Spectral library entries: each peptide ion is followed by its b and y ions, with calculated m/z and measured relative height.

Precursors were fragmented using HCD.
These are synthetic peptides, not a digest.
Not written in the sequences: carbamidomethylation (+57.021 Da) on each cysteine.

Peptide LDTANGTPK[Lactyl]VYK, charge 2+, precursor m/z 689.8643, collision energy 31
147.113; 351 [y1]
229.118; 669 [b2]
310.176; 160 [y2]
330.166; 358 [b3]
401.203; 58 [b4]
409.245; 217 [y3]
489.766; 4 [y8^2+]
515.246; 34 [b5]
609.361; 26 [y4]
673.315; 74 [b7]
706.413; 1000 [y5]
770.368; 9 [b8]
807.461; 97 [y6]
864.483; 390 [y7]
978.525; 566 [y8]
1049.563; 270 [y9]
1150.610; 120 [y10]
1232.616; 23 [b11]
1265.637; 93 [y11]

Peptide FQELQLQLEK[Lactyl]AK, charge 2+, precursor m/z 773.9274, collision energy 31
147.113; 737 [y1]
218.150; 268 [y2]
276.134; 1000 [b2]
405.177; 639 [b3]
418.266; 169 [y3]
451.271; 20 [y7^2+]
518.261; 104 [b4]
547.309; 404 [y4]
660.393; 286 [y5]
700.393; 130 [y11^2+]
788.451; 356 [y6]
901.535; 698 [y7]
1000.546; 36 [b8]
1029.594; 351 [y8]
1142.678; 229 [y9]
1271.721; 392 [y10]
1329.705; 42 [b10]

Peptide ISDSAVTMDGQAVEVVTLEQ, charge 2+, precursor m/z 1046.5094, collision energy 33
147.076; 373 [y1]
201.123; 1000 [b2]
276.119; 265 [y2]
316.150; 215 [b3]
490.251; 114 [y4]
1176.520; 126 [b12]

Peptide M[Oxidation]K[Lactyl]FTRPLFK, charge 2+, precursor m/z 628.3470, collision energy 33
147.113; 403 [y1]
294.181; 252 [y2]
348.159; 223 [b2]
376.692; 55 [b5^2+]
425.218; 36 [b6^2+]
481.760; 100 [b7^2+]
495.227; 97 [b3]
504.318; 177 [y4]
554.829; 113 [y8^2+]
660.419; 96 [y5]
752.376; 132 [b5]
761.467; 376 [y6]
908.535; 1000 [y7]
962.513; 130 [b7]
1108.651; 137 [y8]
1109.581; 81 [b8]

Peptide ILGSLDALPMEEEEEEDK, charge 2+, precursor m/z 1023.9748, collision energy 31
147.113; 57 [y1]
227.175; 151 [b2]
262.140; 35 [y2]
284.197; 33 [b3]
371.229; 151 [b4]
484.313; 10 [b5]
520.225; 27 [y4]
599.340; 56 [b6]
632.748; 44 [y10^2+]
649.268; 69 [y5]
670.377; 159 [b7]
778.310; 27 [y6]
782.322; 6 [y13^2+]
783.461; 40 [b8]
907.353; 51 [y7]
1036.395; 37 [y8]
1140.597; 3 [b11]
1264.489; 1000 [y10]
1269.640; 7 [b12]
1377.573; 99 [y11]
1398.682; 20 [b13]
1448.610; 74 [y12]
1563.637; 111 [y13]
1676.721; 3 [y14]
1820.774; 7 [y16]

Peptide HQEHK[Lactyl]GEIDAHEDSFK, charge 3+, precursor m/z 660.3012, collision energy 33
147.113; 660 [y1]
266.125; 478 [b2]
266.617; 38 [b4^2+]
294.181; 164 [y2]
366.675; 445 [b5^2+]
381.213; 347 [y3]
381.674; 354 [y6^2+]
395.167; 132 [b3]
395.186; 351 [b6^2+]
417.193; 247 [y7^2+]
459.707; 1000 [b7^2+]
474.707; 104 [y8^2+]
496.240; 269 [y4]
516.249; 105 [b8^2+]
531.249; 125 [y9^2+]
532.226; 396 [b4]
573.762; 534 [b9^2+]
595.770; 21 [y10^2+]
609.281; 219 [b10^2+]
624.281; 187 [y11^2+]
625.283; 475 [y5]
677.810; 127 [b11^2+]
724.339; 137 [y12^2+]
732.342; 185 [b5]
742.332; 135 [b12^2+]
762.342; 468 [y6]
789.364; 78 [b6]
792.868; 254 [y13^2+]
799.845; 354 [b13^2+]
833.379; 438 [y7]
843.361; 177 [b14^2+]
857.389; 86 [y14^2+]
916.895; 67 [b15^2+]
918.406; 301 [b7]
921.419; 95 [y15^2+]
948.406; 635 [y8]
1031.490; 105 [b8]
1061.490; 305 [y9]
1146.517; 332 [b9]
1190.532; 127 [y10]
1217.555; 223 [b10]
1247.554; 525 [y11]
1447.670; 130 [y12]

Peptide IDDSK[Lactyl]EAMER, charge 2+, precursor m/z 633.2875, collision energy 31
175.119; 517 [y1]
229.118; 526 [b2]
304.162; 180 [y2]
318.145; 5 [y5^2+]
344.145; 264 [b3]
416.190; 11 [b7^2+]
418.203; 217 [y6^2+]
431.177; 61 [b4]
435.202; 266 [y3]
461.719; 107 [y7^2+]
506.239; 735 [y4]
576.745; 4 [y9^2+]
631.293; 83 [b5]
635.282; 891 [y5]
760.336; 17 [b6]
831.373; 7 [b7]
835.398; 590 [y6]
922.430; 583 [y7]
1037.457; 771 [y8]
1091.456; 2 [b9]
1152.484; 1000 [y9]

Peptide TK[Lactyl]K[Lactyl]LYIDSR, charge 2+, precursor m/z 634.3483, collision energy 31
175.119; 157 [y1]
262.151; 894 [y2]
302.171; 569 [b2]
377.178; 212 [y3]
483.766; 16 [y7^2+]
490.262; 208 [y4]
502.287; 501 [b3]
547.292; 6 [b8^2+]
583.824; 119 [y8^2+]
615.371; 69 [b4]
653.325; 662 [y5]
766.409; 801 [y6]
778.435; 29 [b5]
966.525; 1000 [y7]
1166.642; 21 [y8]

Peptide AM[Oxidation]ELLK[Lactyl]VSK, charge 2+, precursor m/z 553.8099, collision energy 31
147.113; 203 [y1]
219.080; 595 [b2]
234.145; 408 [y2]
323.710; 5 [y5^2+]
333.213; 320 [y3]
348.122; 390 [b3]
380.252; 22 [y6^2+]
387.707; 10 [b6^2+]
437.241; 11 [b7^2+]
461.206; 111 [b4]
518.291; 138 [y8^2+]
533.329; 308 [y4]
574.291; 44 [b5]
646.413; 418 [y5]
759.497; 435 [y6]
774.407; 36 [b6]
888.540; 1000 [y7]
960.507; 2 [b8]
1035.575; 12 [y8]

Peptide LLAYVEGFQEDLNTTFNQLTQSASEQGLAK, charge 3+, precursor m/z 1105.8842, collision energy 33
147.113; 255 [y1]
218.150; 377 [y2]
227.175; 633 [b2]
298.213; 730 [b3]
331.234; 108 [y3]
388.255; 442 [y4]
461.276; 270 [b4]
516.314; 332 [y5]
560.286; 38 [y11^2+]
560.344; 177 [b5]
645.357; 205 [y6]
689.387; 140 [b6]
732.389; 534 [y7]
746.408; 88 [b7]
803.426; 406 [y8]
890.458; 850 [y9]
893.477; 129 [b8]
1018.516; 402 [y10]
1021.535; 70 [b9]
1119.564; 1000 [y11]
1150.578; 52 [b10]
1232.648; 478 [y12]
1265.605; 122 [b11]
1360.707; 114 [y13]
1378.689; 43 [b12]
1474.750; 199 [y14]
1492.732; 44 [b13]
1621.818; 73 [y15]
1722.866; 49 [y16]